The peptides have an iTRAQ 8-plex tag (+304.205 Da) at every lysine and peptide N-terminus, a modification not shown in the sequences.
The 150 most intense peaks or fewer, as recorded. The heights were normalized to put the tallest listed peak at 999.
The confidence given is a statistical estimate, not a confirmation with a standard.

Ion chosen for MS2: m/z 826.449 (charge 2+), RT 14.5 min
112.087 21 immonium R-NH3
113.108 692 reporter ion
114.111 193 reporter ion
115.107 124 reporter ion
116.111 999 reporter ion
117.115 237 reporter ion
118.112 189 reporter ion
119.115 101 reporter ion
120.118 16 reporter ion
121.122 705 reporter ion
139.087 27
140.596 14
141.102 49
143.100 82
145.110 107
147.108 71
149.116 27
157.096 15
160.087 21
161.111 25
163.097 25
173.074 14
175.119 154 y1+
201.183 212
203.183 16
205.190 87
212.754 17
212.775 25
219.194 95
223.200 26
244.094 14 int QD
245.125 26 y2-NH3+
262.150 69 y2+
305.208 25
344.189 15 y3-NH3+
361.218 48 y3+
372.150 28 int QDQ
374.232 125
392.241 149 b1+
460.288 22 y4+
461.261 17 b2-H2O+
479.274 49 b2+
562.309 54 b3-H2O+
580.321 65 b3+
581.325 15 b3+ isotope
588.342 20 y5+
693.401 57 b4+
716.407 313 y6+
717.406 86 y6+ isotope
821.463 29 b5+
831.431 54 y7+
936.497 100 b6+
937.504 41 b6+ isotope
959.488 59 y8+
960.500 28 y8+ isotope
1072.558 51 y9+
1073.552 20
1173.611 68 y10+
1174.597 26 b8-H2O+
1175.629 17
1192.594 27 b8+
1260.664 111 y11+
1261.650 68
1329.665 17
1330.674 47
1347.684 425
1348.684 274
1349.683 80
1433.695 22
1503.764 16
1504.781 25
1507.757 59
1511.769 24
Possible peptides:
#1 SSTIQDQQVVSR (confidence 0.99)
Molecular formula: C61[13C]7H118N21[15N]O25 | Cleavages seen: 11 of 11 | Neutral mass: 1650.883 Da | Residues the ladder does not order: none

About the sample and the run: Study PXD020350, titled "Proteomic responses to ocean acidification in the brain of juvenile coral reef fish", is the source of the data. Sample source (organism): Acanthochromis polyacanthus. Sample details: material: whole brain; time: juvenile, 5 weeks old; extract: protein, tryptic peptides, SCX fractionated; mixed channels: control and elevated CO2 (short-term, long-term, inter-generational) for sensitive and tolerant parental phenotypes. Protein digestion was performed with trypsin. MS/MS acquired on Q Exactive HF.